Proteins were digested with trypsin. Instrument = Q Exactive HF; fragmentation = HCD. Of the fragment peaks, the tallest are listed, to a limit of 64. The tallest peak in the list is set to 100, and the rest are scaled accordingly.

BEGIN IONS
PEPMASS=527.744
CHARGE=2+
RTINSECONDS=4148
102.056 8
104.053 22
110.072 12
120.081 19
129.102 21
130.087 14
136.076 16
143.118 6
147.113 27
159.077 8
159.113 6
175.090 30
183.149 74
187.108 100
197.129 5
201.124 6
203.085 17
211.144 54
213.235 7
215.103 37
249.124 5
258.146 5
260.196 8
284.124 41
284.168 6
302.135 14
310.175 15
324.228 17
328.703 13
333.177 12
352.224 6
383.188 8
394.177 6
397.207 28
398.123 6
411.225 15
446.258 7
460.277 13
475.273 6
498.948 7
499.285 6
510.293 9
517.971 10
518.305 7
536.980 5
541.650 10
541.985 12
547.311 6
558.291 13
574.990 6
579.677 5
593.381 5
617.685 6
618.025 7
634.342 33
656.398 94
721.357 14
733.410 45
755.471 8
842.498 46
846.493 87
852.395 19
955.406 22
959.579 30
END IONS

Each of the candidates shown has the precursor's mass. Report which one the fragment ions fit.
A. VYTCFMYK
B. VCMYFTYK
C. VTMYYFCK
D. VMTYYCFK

Selected: B, VCMYFTYK.

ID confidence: confident
Labelled peaks:
imm M	104.053
imm F	120.081
y1-H2O	129.102
y1-NH3	130.087
imm Y	136.076
y1	147.113
a2	175.090
b2	203.085
y2	310.175
y3	411.225
y4	558.291
y5	721.357
y6	852.395
y7	955.406